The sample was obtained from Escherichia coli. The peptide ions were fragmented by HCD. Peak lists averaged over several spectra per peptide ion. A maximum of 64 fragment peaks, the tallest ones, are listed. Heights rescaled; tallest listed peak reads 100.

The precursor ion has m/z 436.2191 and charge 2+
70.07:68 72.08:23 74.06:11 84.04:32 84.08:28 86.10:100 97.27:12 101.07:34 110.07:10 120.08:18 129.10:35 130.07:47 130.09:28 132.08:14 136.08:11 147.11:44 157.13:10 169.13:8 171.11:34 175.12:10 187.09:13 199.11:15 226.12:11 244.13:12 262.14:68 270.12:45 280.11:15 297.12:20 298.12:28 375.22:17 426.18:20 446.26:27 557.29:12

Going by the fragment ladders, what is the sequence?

Precursor (2+) at m/z 436.2191: neutral mass 870.424 Da.

For the y series, read from the C-terminus and start from water plus a proton (19.018):
y1 147.11: +128.09 = K
y2 262.14: +115.03 = D
y3 375.22: +113.08 = L/I
y4 446.26: +71.04 = A
What is left from the last y ion to MH+: 425.17 = an unassigned stretch

b series from the N-terminal end, starting value H+ (1.007):
b 298.12: +297.11 = an unassigned stretch
b 426.18: +128.06 = Q

These singly charged ions give only part of the sequence: [297.11]QALDK. Any L could be I.

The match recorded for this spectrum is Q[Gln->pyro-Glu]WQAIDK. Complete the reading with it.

Q[Gln->pyro-Glu]W weighs 297.111, for the gap of 297.11.
The peptide's calculated mass is 870.424 Da.

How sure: 0.99
Identified fragments: 84.04 a1, 84.08 immonium K-17, 86.10 immonium L/I, 101.07 immonium Q, 129.10 y1-18, 130.09 y1-17, 147.11 y1, 244.13 y2-18, 262.14 y2, 270.12 a2, 280.11 b2-18, 298.12 b2, 375.22 y3, 426.18 b3, 446.26 y4, 557.29 y5-17